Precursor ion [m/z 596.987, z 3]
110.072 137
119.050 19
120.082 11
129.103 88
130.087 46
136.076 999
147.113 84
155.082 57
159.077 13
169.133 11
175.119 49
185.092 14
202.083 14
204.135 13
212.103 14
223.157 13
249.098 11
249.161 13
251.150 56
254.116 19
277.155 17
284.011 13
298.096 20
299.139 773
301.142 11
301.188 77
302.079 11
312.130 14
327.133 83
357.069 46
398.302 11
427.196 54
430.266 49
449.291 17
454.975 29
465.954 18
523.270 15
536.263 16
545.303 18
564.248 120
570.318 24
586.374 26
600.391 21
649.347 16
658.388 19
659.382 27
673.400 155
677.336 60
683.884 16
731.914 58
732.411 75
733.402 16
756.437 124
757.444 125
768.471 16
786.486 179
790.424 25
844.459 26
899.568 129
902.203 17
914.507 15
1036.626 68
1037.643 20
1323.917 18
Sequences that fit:
1. YYPGGSQHLISRPSVK, probability 99%
Monoisotopic mass: 1787.9319 Da
Intensity explained: 72%
Backbone bonds with an ion: 7 of 15
Protein: Kinase D-interacting substrate of 220 kDa (KIDINS220, Q9ULH0)
Location: 1150-1165
Observed mass: 1787.939 Da
Residues whose order the peaks leave open: P3-Q7, S11-R12, P13-V15
Peak annotations: 147.113 -> y1 | 430.266 -> y4 | 673.400 -> y6 | 786.486 -> y7 | 899.568 -> y8 | 1036.626 -> y9 | 731.914 -> y14++ | 327.133 -> b2 | 129.103 -> y1-H2O | 130.087 -> y1-NH3 | 768.471 -> y7-H2O | 299.139 -> a2 | 155.082 -> int(PG) | 185.092 -> int(PS) | 202.083 -> int(GGS) | 212.103 -> int(PGG) | 223.157 -> int(HL-CO) | 251.150 -> int(HL) | 427.196 -> int(PGGSQ) | 110.072 -> immonium H | 136.076 -> immonium Y | 732.411 -> y14++ isotope

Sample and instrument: Source species: Homo sapiens. The sample: strain: HEK293T; material: cells; method: Q Exactive, data-dependent MS/MS. Digestion was done with trypsin. Fragmentation technique: HCD.